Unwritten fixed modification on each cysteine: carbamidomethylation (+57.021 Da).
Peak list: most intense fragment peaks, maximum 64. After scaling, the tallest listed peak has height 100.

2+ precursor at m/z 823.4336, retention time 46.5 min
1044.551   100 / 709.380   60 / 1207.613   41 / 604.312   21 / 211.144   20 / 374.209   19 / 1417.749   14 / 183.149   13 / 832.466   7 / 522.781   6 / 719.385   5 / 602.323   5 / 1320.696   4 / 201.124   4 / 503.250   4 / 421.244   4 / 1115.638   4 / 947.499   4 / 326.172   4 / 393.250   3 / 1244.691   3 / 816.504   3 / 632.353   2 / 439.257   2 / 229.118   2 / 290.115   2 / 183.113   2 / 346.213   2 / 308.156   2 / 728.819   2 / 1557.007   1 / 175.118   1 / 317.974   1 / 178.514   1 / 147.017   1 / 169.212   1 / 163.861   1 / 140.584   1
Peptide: EVPIYPDLSAWSLR
Chance of being right: 99%
Calculated mass: 1644.8512 Da
Error: +0.9 ppm
Explained intensity: 91%
Bond coverage: 9 of 13
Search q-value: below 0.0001
Protein: Sulfoxide reductase catalytic subunit YedY (yedY2, A0A0D8FVU4)
Protein positions: 38-51
Taxon: Ferrimicrobium acidiphilum
Observed mass: 1644.853 Da
Peptide ends: one end was not made by the enzyme
Identified fragments:
  175.118 y1
  632.353 y5
  719.385 y6
  832.466 y7
  947.499 y8
  1044.551 y9
  522.781 y9²⁺
  1207.613 y10
  604.312 y10²⁺
  1320.696 y11
  1417.749 y12
  709.380 y12²⁺
  229.118 b2
  326.172 b3
  439.257 b4
  602.323 b5
  421.244 b4-H2O
  201.124 a2
  183.149 internal PI-CO
  211.144 internal PI
  374.209 internal PIY

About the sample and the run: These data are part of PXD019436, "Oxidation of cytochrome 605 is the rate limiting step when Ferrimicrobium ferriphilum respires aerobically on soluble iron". Organism(s): Ferrimicrobium acidiphilum DSM 19497. The sample: strain: DSM 19497; material: cells. Digestion was done with trypsin. Fragmentation by HCD; spectra measured on Orbitrap Fusion.